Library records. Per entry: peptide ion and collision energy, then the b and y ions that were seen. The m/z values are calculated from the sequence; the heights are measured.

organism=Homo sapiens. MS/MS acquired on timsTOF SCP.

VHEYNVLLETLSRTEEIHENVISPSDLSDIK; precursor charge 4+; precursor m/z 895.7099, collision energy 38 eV
[
[237.135]=706 b2
[366.177]=532 b3
[375.224]=364 y3
[529.241]=999 b4
[575.340]=358 y5
[587.322]=451 y11^2+
[643.283]=538 b5
[742.352]=510 b6
[777.394]=608 y14^2+
[777.399]=293 y7
[828.441]=640 b14^2+
[833.936]=152 y15^2+
[874.452]=478 y8
[898.457]=136 y16^2+
[957.484]=440 b16^2+
[961.484]=451 y9
[1014.026]=500 b17^2+
[1074.568]=114 y10
[1363.198]=49 y24^2+
]

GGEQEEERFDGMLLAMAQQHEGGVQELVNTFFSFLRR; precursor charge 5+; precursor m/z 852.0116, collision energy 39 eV
[
[244.093]=558 b3
[339.706]=993 y5^2+
[372.151]=396 b4
[458.194]=908 b8^2+
[486.774]=986 y7^2+
[501.194]=889 b5
[531.728]=928 b9^2+
[589.241]=396 b10^2+
[617.752]=876 b11^2+
[630.237]=597 b6
[643.854]=506 y10^2+
[678.405]=714 y5
[683.272]=999 b12^2+
[739.814]=986 b13^2+
[759.279]=396 b7
[764.917]=869 y12^2+
[796.357]=610 b14^2+
[825.473]=260 y6
[828.946]=720 y13^2+
[831.875]=513 b15^2+
[878.481]=493 y14^2+
[897.395]=610 b16^2+
[906.991]=571 y15^2+
[915.380]=493 b8
[935.502]=558 y16^2+
[1000.023]=694 y17^2+
[1060.972]=460 b19^2+
[1062.449]=214 b9
[1068.553]=694 y18^2+
[1129.502]=389 b20^2+
[1132.582]=616 y19^2+
[1177.476]=500 b10
[1232.130]=688 y21^2+
[1234.497]=318 b11
[1365.538]=681 b12
[1399.784]=260 y11
]

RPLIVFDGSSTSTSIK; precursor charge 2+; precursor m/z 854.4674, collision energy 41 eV
[
[347.229]=999 y3
[448.277]=761 y4
[535.309]=770 y5
[841.493]=524 b7
[898.515]=328 b8
]